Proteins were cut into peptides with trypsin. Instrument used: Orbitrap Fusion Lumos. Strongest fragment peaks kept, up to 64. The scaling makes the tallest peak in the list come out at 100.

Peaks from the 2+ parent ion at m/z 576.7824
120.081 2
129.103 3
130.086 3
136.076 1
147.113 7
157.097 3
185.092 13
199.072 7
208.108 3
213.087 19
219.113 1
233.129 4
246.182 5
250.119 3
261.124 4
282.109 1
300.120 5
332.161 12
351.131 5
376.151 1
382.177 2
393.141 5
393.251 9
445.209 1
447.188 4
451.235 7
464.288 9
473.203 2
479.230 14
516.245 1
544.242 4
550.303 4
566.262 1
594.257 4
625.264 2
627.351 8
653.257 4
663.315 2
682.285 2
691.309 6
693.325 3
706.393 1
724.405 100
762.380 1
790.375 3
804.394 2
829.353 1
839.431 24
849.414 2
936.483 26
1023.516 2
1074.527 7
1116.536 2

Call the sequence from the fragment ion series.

The precursor's neutral mass is 1151.550 Da, given m/z 576.7824 and charge 2+.

The y-ion series, read from the C-terminus, with a start of 19.018 (water plus a proton):
y1 147.113: +128.095 = K
y2 246.182: +99.069 = V
y3 393.251: +147.069 = F
y4 464.288: +71.037 = A
y5 627.351: +163.063 = Y
y6 724.405: +97.054 = P
y7 839.431: +115.026 = D
y8 936.483: +97.052 = P
y9 1023.516: +87.033 = S
MH+ minus the last y ion: 129.04 = a gap consistent with E

What the steps support is {129.04}SPDPYAFVK; they leave the rest open.

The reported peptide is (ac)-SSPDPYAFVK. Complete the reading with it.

Gap 129.04 -> (ac)-S (129.043)
Total: 1151.550 Da calculated, 1151.550 Da from the precursor.

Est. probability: 0.99
Fragment annotation: y(6) 724.41; y(8) 936.48; y(7) 839.43; internal-PD 213.09; internal-PYAF 479.23; internal-SP 185.09; internal-PYA 332.16; y(4) 464.29; y(3) 393.25; y(5) 627.35; y(1) 147.11; b(2)-H2O 199.07; internal-PDPYAF 691.31; y(2) 246.18; internal-SPD 300.12; internal-PY 261.12; internal-PDPYA 544.24; internal-DPYA 447.19; internal-PY-CO 233.13; y(1)-NH3 130.09; internal-SP-CO 157.10; y(1)-H2O 129.10; y(9) 1023.52; immonium F 120.08; internal-PDPY 473.20; internal-YAF 382.18; internal-DPY 376.15; internal-SPD-H2O 282.11; internal-AF 219.11; immonium Y 136.08